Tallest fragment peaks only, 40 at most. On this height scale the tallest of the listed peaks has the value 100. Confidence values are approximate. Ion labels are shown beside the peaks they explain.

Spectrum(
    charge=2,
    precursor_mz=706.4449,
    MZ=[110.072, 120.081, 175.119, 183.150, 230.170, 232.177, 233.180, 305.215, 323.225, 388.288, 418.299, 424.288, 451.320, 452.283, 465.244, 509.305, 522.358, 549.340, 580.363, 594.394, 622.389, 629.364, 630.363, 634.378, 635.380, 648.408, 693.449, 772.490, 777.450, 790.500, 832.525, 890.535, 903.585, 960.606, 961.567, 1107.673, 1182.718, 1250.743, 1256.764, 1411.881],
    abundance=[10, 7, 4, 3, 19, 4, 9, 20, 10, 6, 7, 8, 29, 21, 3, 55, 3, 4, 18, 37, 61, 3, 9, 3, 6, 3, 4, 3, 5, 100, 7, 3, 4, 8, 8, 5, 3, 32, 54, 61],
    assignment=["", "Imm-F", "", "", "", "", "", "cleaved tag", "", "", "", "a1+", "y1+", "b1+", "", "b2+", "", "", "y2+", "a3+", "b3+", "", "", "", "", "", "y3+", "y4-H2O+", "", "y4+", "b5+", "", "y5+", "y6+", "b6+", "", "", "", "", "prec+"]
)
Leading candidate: [+304.2071]-FGIPIEK[+304.2071] 0.99
Formula: C55[13C]14H112N10[15N]4O16; Mass error: +1.5 ppm; Backbone bonds with an ion: 6 of 6; Protein match: DNA topoisomerase I (TOP1, A0A9F2R782); Position in protein: 629-635; Protein's organism: Python bivittatus; Neutral mass: 1410.875 Da; Order not fixed by the main ion series: none

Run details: Sample organism: Python bivittatus. Sample details: material: heart ventricle tissue; mixed: pooled feeding timepoints (TMT multiplex). The digestion used trypsin. Data were collected on Q Exactive HF-X. Note that fragments of known charge are reported as if singly charged.